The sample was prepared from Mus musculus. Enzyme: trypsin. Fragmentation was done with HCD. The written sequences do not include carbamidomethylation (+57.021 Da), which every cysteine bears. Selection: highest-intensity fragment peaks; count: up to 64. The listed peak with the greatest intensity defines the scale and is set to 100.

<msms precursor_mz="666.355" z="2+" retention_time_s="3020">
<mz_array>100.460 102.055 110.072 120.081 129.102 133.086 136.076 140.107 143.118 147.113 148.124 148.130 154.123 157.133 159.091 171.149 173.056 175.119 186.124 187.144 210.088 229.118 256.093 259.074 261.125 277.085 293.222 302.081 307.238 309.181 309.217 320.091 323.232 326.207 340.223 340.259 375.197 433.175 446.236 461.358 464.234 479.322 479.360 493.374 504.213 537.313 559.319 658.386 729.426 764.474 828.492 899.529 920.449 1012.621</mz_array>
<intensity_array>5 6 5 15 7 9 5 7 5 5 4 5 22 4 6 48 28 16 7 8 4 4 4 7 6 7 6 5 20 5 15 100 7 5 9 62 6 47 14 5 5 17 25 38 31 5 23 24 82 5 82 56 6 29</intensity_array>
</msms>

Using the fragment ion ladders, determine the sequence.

The precursor is at m/z 666.355, its charge is 2+, and its neutral mass is 1330.695 Da.

y ions, from the C-terminus, starting at water plus a proton (19.018):
y1 175.119: +156.101 = R
y3 375.197: +200.078 = a gap consistent with A + E
y4 446.236: +71.039 = A
y5 559.319: +113.083 = L/I
y6 658.386: +99.067 = V
y7 729.426: +71.040 = A
y8 828.492: +99.066 = V
y9 899.529: +71.037 = A
y10 1012.621: +113.092 = L/I
Subtract the last y ion from the whole peptide (MH+): 319.08 = a gap, not read here

With a proton (1.007) as the starting point, the b ladder from the N-terminus reads:
b? 173.056: +172.049 = a gap consistent with D + G
b? 320.091: +147.035 = M(+15.99)
b? 433.175: +113.084 = L/I
b? 504.213: +71.038 = A

Result: [gap 172.049]M[+15.9949]LAVAVLA[gap 200.078]R, incomplete where a mass is shown. L stands for leucine or isoleucine, which have the same mass.

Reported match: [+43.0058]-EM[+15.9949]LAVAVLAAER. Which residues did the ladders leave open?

The gap of 172.049 is [+43.0058]-E, calculated 172.048.
The gap of 200.078 is AE, calculated 200.080.
Its calculated mass is 1330.691 Da, and the precursor gives 1330.695.

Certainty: strong
Interpreted peaks:
102.055 → imm E
173.056 → b(1)
175.119 → y(1)
256.093 → b(2)-CH4SO
261.125 → internal M[+15.9949]L
302.081 → b(2)-H2O
320.091 → b(2)
375.197 → y(3)
433.175 → b(3)
446.236 → y(4)
504.213 → b(4)
559.319 → y(5)
658.386 → y(6)
729.426 → y(7)
828.492 → y(8)
899.529 → y(9)
1012.621 → y(10)